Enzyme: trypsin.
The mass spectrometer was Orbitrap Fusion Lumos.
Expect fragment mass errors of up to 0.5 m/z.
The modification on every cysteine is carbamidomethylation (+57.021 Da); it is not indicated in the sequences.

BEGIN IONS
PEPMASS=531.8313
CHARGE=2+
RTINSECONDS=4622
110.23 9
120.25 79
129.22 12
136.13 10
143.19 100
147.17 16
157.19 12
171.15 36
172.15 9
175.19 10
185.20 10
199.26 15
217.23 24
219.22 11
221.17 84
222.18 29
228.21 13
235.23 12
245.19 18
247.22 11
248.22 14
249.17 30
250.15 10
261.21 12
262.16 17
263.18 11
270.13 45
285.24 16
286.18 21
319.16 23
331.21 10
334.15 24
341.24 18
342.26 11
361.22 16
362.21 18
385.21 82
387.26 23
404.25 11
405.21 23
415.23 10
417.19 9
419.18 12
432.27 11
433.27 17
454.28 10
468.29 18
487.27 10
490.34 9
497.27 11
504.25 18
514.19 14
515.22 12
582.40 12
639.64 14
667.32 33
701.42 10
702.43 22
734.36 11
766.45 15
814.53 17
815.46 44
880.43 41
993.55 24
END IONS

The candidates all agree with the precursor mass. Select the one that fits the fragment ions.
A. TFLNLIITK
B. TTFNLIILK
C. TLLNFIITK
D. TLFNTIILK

TFLNLIITK, listed as A.

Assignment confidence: high
Other possibilities: TFINLIITK - very low
Matched peaks (first sequence):
147.17: y1
248.22: y2
361.22: y3
701.42: y6
814.53: y7
249.17: b2
362.21: b3
702.43: b6
815.46: b7
221.17: a2
334.15: a3
120.25: imm. F